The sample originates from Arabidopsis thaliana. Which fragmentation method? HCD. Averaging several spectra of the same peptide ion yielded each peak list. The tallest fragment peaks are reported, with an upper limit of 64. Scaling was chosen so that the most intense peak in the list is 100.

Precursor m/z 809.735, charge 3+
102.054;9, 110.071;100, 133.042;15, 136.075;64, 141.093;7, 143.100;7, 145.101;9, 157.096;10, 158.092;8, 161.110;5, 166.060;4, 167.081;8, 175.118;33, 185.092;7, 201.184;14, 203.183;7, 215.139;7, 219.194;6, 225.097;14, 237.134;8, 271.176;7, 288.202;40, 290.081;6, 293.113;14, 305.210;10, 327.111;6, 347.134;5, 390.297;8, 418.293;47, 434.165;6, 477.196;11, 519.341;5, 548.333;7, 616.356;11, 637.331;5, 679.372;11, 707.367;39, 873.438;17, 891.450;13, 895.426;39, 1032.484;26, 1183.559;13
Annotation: 102.054 is imm(E); 110.071 is imm(H); 133.042 is imm(C(cam)); 136.075 is imm(Y); 157.096 is internal PS-28; 158.092 is y1-17; 167.081 is internal PS-18; 175.118 is y1; 185.092 is internal PS; 225.097 is internal HS; 237.134 is internal VH; 271.176 is y2-17; 288.202 is y2; 290.081 is internal EC(cam); 293.113 is internal YE; 305.210 is intact tag; 390.297 is a1; 418.293 is b1; 477.196 is internal PSYE; 519.341 is a2; 637.331 is y5; 679.372 is a3; 707.367 is b3; 873.438 is b5-18; 891.450 is b5; 895.426 is y8; 1032.484 is y9; 1183.559 is b7
Leading candidate: (itraq8)-IEC(cam)PSYELVHSGNGYEIR
Match probability: 0.99
Calculated mass: 2426.1843 Da
Stretches of unproven order: E2-C3, P4-S5, Y6-E7, L8-V9, S11-N13, G14-E16